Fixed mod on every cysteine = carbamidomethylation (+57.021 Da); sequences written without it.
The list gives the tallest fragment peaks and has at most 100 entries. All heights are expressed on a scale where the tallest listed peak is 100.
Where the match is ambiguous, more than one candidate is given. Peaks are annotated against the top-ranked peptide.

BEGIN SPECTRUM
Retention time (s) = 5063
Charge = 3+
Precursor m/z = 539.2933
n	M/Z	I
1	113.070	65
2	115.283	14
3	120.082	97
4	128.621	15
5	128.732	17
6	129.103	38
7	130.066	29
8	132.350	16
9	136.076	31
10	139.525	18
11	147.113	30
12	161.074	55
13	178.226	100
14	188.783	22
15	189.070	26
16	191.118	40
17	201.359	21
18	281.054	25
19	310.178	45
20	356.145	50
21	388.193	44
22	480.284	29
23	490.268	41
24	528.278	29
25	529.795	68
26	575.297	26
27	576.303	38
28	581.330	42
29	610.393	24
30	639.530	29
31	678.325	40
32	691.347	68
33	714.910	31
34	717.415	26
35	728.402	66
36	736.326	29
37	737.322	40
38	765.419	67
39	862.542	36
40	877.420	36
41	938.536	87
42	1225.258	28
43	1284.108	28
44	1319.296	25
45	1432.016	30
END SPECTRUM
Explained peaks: y1 = 147.113 | y2 = 310.178 | y4 = 480.284 | y5 = 581.330 | y6 = 728.402 | y8 = 938.536 | b2 = 189.070 | b6 = 678.325 | b7++ = 388.193 | y1-H2O = 129.103 | a2 = 161.074 | int VDKF = 490.268 | imm F = 120.082 | imm Y = 136.076
Candidate: GMVDKFPLFTAVYK (confidence 99%)
Mods: none
Molecular formula: C78H118N16O19S
Precursor error: +6.2 ppm
Matched intensity: 38%
Cleavages seen: 8 of 13
Precursor neutral mass: 1614.858 Da
Residues whose order the peaks leave open: G1-M2, V3-F6, A11-V12

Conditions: Peptides were produced with trypsin as the protease. Fragment spectra were generated by HCD and measured on Orbitrap Fusion Lumos.